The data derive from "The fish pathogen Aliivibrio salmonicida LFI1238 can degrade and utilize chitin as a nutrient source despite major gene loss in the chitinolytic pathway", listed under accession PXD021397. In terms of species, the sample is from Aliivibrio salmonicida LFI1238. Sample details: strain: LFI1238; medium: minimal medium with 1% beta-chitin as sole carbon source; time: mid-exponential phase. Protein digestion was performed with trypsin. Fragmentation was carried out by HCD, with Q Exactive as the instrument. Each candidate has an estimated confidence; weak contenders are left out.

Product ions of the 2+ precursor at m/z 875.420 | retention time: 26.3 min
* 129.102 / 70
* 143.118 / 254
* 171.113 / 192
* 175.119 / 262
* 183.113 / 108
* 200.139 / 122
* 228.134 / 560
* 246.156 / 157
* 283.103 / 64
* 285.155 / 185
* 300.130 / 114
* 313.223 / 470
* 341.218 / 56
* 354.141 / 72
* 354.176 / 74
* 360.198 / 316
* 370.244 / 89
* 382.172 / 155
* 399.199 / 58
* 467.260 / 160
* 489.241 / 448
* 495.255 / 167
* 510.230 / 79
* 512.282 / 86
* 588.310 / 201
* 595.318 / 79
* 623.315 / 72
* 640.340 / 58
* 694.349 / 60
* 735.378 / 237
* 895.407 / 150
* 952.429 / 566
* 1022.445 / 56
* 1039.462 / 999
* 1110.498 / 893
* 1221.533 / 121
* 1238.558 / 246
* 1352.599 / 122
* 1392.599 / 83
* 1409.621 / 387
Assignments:
175.119: y1 +R
246.156: y2 +A
360.198: y3 +N
489.241: y4 +E
588.310: y5 +V
735.378: y6 +F
895.407: y7 +C[Carbamidomethyl]
952.429: y8 +G
1039.462: y9 +S
1110.498: y10 +A
1238.558: y11 +Q
1352.599: y12 +N
1409.621: y13 +G
171.113: b2 +IG
228.134: b3 +G
341.218: b4 +I
512.282: b6 +GN
640.340: b7 +Q
1221.533: y11-NH3
1392.599: y13-NH3
495.255: b6-NH3
623.315: b7-NH3
694.349: b8-NH3
143.118: a2
200.139: a3
313.223: a4
285.155: IGN internal
300.130: GNQ internal
Possible sequences:
1. IGGIGNQASGC[Carbamidomethyl]FVENAR (99%)
Modified residues: carbamidomethylation on C11; Calculated mass: 1748.8264 Da; Intensity explained: 88%; Bond coverage: 15 of 16; Protein match: Lipoprotein (VSAL_II0370, B6EQZ4); Stretches of unproven order: I1-G2